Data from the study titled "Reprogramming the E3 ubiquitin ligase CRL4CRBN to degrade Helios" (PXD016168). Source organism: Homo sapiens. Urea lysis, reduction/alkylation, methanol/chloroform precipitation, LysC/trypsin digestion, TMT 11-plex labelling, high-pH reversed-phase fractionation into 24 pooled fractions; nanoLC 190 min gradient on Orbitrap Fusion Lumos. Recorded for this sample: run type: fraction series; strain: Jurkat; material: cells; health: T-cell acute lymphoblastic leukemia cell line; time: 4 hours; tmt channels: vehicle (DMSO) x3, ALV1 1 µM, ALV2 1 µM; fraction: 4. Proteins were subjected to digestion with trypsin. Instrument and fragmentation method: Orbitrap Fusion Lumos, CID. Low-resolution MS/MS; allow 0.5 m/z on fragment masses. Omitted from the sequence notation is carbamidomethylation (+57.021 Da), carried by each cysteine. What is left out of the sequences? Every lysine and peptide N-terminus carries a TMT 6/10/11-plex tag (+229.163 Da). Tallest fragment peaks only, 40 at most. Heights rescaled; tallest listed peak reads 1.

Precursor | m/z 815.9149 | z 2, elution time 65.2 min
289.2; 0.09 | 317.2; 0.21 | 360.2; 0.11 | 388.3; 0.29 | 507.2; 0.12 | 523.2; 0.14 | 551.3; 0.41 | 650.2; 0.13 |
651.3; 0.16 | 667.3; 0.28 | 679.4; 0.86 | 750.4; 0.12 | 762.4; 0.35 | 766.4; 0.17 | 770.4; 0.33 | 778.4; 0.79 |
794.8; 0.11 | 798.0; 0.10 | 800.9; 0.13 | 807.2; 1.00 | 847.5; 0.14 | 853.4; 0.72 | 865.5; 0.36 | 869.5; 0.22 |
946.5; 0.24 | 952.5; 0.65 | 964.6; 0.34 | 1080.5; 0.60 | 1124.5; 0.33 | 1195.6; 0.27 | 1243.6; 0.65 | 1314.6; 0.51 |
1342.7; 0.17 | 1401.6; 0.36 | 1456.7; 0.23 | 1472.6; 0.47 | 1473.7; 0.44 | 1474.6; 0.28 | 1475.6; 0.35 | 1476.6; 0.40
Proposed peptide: SAYQVSVCAFNR, probability 99%
Calculated monoisotopic mass: 1629.8136 Da
Mass error: +1.0 ppm
Explained intensity: 74%
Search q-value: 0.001
Precursor neutral mass: 1629.815 Da
Peptide ends: one end was not made by the enzyme
Order not fixed by the main ion series: none
Interpreted peaks: 289.2 -> y2 or a1, 317.2 -> b1, 360.2 -> a2, 388.3 -> b2, 507.2 -> y4, 523.2 -> a3, 551.3 -> b3, 650.2 -> y5-17, 651.3 -> a4, 667.3 -> y5, 679.4 -> b4, 750.4 -> a5, 766.4 -> y6, 778.4 -> b5, 807.2 -> prec-18^2, 847.5 -> b6-18, 853.4 -> y7, 865.5 -> b6, 946.5 -> b7-18, 952.5 -> y8, 964.6 -> b7, 1080.5 -> y9, 1124.5 -> b8, 1195.6 -> b9, 1243.6 -> y10, 1314.6 -> y11, 1342.7 -> b10, 1456.7 -> b11